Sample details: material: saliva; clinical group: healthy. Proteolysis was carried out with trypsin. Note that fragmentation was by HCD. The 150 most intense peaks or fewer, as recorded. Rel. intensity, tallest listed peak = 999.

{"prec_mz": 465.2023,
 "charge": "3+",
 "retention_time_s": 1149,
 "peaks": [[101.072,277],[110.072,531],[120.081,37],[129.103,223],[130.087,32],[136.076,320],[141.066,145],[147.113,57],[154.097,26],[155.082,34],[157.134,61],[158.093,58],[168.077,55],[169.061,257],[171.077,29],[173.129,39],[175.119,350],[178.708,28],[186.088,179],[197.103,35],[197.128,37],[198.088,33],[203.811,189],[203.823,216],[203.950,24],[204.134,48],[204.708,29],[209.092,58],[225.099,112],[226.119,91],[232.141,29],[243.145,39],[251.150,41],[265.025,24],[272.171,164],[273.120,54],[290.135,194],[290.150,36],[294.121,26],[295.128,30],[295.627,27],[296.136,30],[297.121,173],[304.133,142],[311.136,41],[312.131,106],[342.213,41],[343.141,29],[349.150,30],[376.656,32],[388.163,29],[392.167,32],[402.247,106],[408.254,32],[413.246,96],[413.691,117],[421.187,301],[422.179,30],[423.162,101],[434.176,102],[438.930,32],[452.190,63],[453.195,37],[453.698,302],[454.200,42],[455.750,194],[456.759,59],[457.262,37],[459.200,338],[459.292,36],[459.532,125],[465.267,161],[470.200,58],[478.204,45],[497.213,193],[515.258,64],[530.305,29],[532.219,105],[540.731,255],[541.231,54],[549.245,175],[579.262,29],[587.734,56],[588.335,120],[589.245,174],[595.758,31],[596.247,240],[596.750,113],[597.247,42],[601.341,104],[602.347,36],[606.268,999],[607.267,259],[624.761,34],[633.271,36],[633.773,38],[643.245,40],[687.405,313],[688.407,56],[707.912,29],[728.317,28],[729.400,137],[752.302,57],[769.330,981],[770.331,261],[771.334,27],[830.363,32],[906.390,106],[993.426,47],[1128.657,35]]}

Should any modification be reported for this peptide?
No modification to report.

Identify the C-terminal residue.
It is arginine (R).

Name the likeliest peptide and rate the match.
  QGQSSHYGQMDR [99%]

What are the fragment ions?
a1 at 101.072; Imm-H at 110.072; Imm-Y at 136.076; a2 at 158.093; b2-H2O at 168.077; b2-NH3 at 169.061; y1 at 175.119; b2 at 186.088; internal SH-CO at 197.103; internal SH at 225.099; y2-NH3 at 273.120; internal SSH-H2O at 294.121; b3-H2O at 296.136; b3-NH3 at 297.121; b6-H2O(2+) at 304.133; internal SSH at 312.131; internal YGQ at 349.150; y6-NH3(2+) at 376.656; internal SHY at 388.163; y3 at 421.187; y7(2+) at 453.698; y7(2+) isotope at 454.200; precursor-H2O(3+) at 459.200; precursor-H2O(3+) isotope at 459.532; b5-H2O at 470.200; b9-H2O(2+) at 478.204; y8(2+) at 497.213; y4-NH3 at 532.219; y9(2+) at 540.731; y9(2+) isotope at 541.231; y4 at 549.245; y5-NH3 at 589.245; y10-H2O(2+) at 595.758; y10-NH3(2+) at 596.247; y10-NH3(2+) isotope at 596.750; y10-NH3(2+) 2nd isotope at 597.247; y5 at 606.268; y5 isotope at 607.267; y11-NH3(2+) at 624.761; y11(2+) at 633.271; y11(2+) isotope at 633.773; y6-NH3 at 752.302; y6 at 769.330; y6 isotope at 770.331; y6 2nd isotope at 771.334; y7 at 906.390; y8 at 993.426

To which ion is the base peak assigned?
Identity of m/z 606.268: y5 - the last 5 residues (GQMDR), charge 1+.

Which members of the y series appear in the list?
y1, y3, y4, y5, y6, y7, y8, y9 and y11.

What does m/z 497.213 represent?
At m/z 497.213: y8(2+), corresponding to the last 8 residues (SHYGQMDR), charge 2+.

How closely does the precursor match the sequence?
The deviation from the calculated m/z of 465.2020 is +0.7 ppm.